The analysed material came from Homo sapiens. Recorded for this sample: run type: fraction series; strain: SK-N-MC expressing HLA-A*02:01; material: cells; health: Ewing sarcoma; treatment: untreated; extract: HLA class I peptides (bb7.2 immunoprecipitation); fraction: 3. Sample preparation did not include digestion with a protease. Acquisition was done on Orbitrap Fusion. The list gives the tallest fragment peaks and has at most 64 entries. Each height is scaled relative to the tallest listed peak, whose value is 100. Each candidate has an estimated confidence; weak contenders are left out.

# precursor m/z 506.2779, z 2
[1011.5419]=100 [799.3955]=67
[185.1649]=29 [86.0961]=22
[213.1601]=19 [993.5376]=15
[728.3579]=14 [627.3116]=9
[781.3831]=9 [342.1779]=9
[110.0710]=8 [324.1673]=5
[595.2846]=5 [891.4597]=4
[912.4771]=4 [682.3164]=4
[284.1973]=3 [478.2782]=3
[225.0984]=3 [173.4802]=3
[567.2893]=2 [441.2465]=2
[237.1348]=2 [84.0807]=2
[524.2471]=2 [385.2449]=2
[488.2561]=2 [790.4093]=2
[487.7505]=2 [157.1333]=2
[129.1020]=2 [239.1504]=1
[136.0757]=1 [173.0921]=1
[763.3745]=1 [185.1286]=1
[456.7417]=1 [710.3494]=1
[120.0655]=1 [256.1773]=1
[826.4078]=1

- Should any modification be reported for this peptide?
  None to report.

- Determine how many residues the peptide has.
  It has 10 residues.

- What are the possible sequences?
  * VIATGEVHSV (0.99)

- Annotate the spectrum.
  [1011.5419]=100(precursor) [799.3955]=67(y8)
[185.1649]=29(a2) [86.0961]=22(L/I immonium)
[213.1601]=19(b2) [993.5376]=15(unknown)
[728.3579]=14(y7) [627.3116]=9(y6)
[781.3831]=9(y8-H2O) [342.1779]=9(y3)
[110.0710]=8(H immonium) [324.1673]=5(y3-H2O)
[595.2846]=5(unknown) [891.4597]=4(unknown)
[912.4771]=4(y9) [682.3164]=4(unknown)
[284.1973]=3(b3) [478.2782]=3(unknown)
[225.0984]=3(int. HS) [173.4802]=3(unknown)
[567.2893]=2(unknown) [441.2465]=2(y4)
[237.1348]=2(int. VH) [84.0807]=2(unknown)
[524.2471]=2(unknown) [385.2449]=2(b4)
[488.2561]=2(unknown) [790.4093]=2(unknown)
[487.7505]=2(unknown) [157.1333]=2(int. IA-CO)
[129.1020]=2(unknown) [239.1504]=1(unknown)
[136.0757]=1(unknown) [173.0921]=1(int. AT)
[763.3745]=1(unknown) [185.1286]=1(int. IA)
[456.7417]=1(y9++) [710.3494]=1(y7-H2O)
[120.0655]=1(unknown) [256.1773]=1(unknown)
[826.4078]=1(unknown)

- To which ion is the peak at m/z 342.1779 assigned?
  Ion: y3. m/z: 342.1779. Corresponds to the last 3 residues (HSV), charge 1+.

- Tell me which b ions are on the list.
  b2, b3 and b4.

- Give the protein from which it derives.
  GDP-mannose 4,6 dehydratase (GMDS, O60547), residues 272 to 281.